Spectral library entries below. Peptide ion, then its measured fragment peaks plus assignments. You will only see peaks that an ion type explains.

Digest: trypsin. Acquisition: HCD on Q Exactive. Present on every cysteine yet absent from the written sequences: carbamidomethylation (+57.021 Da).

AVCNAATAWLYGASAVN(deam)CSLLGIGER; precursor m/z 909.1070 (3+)
	m_z 201.123 | height 12 | ann int SL
	m_z 221.092 | height 17 | ann int YG
	m_z 275.081 | height 15 | ann int CN
	m_z 346.118 | height 22 | ann int CNA
	m_z 361.183 | height 76 | ann y3
	m_z 417.155 | height 12 | ann int CNAA
	m_z 474.267 | height 15 | ann y4
	m_z 516.224 | height 26 | ann b5
	m_z 531.289 | height 82 | ann y5
	m_z 587.260 | height 13 | ann b6
	m_z 644.373 | height 40 | ann y6
	m_z 741.336 | height 16 | ann b8-H2O
	m_z 757.457 | height 17 | ann y7
	m_z 759.347 | height 18 | ann b8
	m_z 844.489 | height 34 | ann y8
	m_z 928.405 | height 12 | ann b9-NH3
	m_z 945.424 | height 20 | ann b9
	m_z 1058.509 | height 20 | ann b10
	m_z 1119.546 | height 100 | ann y10
	m_z 1218.616 | height 58 | ann y11
	m_z 1289.653 | height 26 | ann y12
	m_z 1376.686 | height 37 | ann y13
	m_z 1504.745 | height 26 | ann y15
P(correct): 0.95

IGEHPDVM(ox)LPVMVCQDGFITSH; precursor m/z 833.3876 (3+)
	m_z 197.128 | height 31 | ann int PV
	m_z 225.098 | height 11 | ann y2-H2O
	m_z 243.108 | height 31 | ann y2
	m_z 260.106 | height 10 | ann int VC
	m_z 261.159 | height 8 | ann int FI
	m_z 289.096 | height 15 | ann int CQ
	m_z 328.168 | height 16 | ann int PVM
	m_z 344.156 | height 49 | ann y3
	m_z 404.123 | height 11 | ann int CQD
	m_z 437.214 | height 16 | ann b4
	m_z 448.203 | height 29 | ann b8²⁺
	m_z 457.240 | height 28 | ann y4
	m_z 504.744 | height 27 | ann b9²⁺
	m_z 532.727 | height 10 | ann y9²⁺
	m_z 553.271 | height 29 | ann b10²⁺
	m_z 602.805 | height 20 | ann b11²⁺
	m_z 649.293 | height 10 | ann b6
	m_z 661.329 | height 30 | ann y6
	m_z 748.360 | height 28 | ann b7
	m_z 776.356 | height 25 | ann y7
	m_z 831.399 | height 9 | ann b8-CH4SO
	m_z 887.388 | height 20 | ann y8-NH3
	m_z 895.396 | height 55 | ann b8
	m_z 904.413 | height 10 | ann y8
	m_z 944.484 | height 16 | ann b9-CH4SO
	m_z 980.485 | height 12 | ann a9
	m_z 1008.480 | height 100 | ann b9
	m_z 1047.421 | height 9 | ann y9-NH3
	m_z 1064.445 | height 41 | ann y9
	m_z 1163.513 | height 25 | ann y10
	m_z 1204.602 | height 32 | ann b11
	m_z 1294.554 | height 19 | ann y11
	m_z 1335.643 | height 17 | ann b12
P(correct): 0.99

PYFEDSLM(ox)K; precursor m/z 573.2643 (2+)
	m_z 84.081 | height 8 | ann K-NH3 immonium
	m_z 86.097 | height 10 | ann L/I immonium
	m_z 120.081 | height 9 | ann F immonium
	m_z 129.102 | height 12 | ann y1-H2O
	m_z 130.086 | height 7 | ann y1-NH3
	m_z 136.076 | height 28 | ann Y immonium
	m_z 147.113 | height 8 | ann y1
	m_z 230.150 | height 8 | ann y2-CH4SO
	m_z 233.128 | height 100 | ann a2
	m_z 261.123 | height 35 | ann b2
	m_z 276.137 | height 3 | ann y2-H2O
	m_z 277.118 | height 4 | ann y2-NH3
	m_z 294.148 | height 17 | ann y2
	m_z 392.145 | height 3 | ann int FED
	m_z 407.232 | height 3 | ann y3
	m_z 408.191 | height 4 | ann b3
	m_z 430.266 | height 5 | ann y4-CH4SO
	m_z 479.178 | height 3 | ann int FEDS
	m_z 494.265 | height 7 | ann y4
	m_z 541.265 | height 3 | ann prec-CH4SO²⁺
	m_z 541.766 | height 4 | ann prec-CH4SO²⁺ iso1
	m_z 545.293 | height 6 | ann y5-CH4SO
	m_z 609.292 | height 4 | ann y5
	m_z 652.261 | height 3 | ann b5
	m_z 674.336 | height 6 | ann y6-CH4SO
	m_z 720.322 | height 2 | ann y6-H2O
	m_z 738.333 | height 6 | ann y6
	m_z 821.403 | height 29 | ann y7-CH4SO
	m_z 885.402 | height 20 | ann y7
	m_z 984.467 | height 14 | ann y8-CH4SO
	m_z 1048.465 | height 10 | ann y8
P(correct): 0.99